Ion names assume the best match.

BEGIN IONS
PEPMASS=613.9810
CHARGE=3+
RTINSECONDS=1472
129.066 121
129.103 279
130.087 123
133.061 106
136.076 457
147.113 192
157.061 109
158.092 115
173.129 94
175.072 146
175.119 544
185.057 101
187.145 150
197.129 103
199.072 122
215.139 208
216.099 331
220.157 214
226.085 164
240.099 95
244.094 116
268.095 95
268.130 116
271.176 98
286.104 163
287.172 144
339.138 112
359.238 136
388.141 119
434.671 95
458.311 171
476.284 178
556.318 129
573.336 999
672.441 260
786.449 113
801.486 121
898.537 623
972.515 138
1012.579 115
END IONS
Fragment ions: {"y1 +R": 175.12, "y4 +STL": 476.28, "y5 +P": 573.34, "y5^2+": 287.17, "y7 +NV": 786.45, "y9 +AD": 972.52, "y1-NH3": 158.09, "y2-NH3": 271.18, "b2-H2O": 185.06, "b3-H2O": 286.10, "a2": 175.07}
Possible sequences:
1. DSTLSNHLADNVPSTLR, 90%
Modifications: none
Chemical formula: C76H126N24O29
Theoretical neutral mass: 1838.9123 Da
Intensity explained: 35%
Organism: Saccharomyces cerevisiae
Order not shown by the fragments: D1-L8, A9-D10, N11-V12, S14-L16

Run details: This sample is of Saccharomyces cerevisiae origin. Recorded for this sample: strain: BY4741; material: anti-HA immunoprecipitate of cell lysate; genotype: rub1 deletion expressing HA-tagged P. falciparum NEDD8; treatment: anti-HA immunoprecipitation; medium: YPD; extract: in-gel tryptic digest. Digestion enzyme: trypsin. Setup: Q Exactive HF, HCD.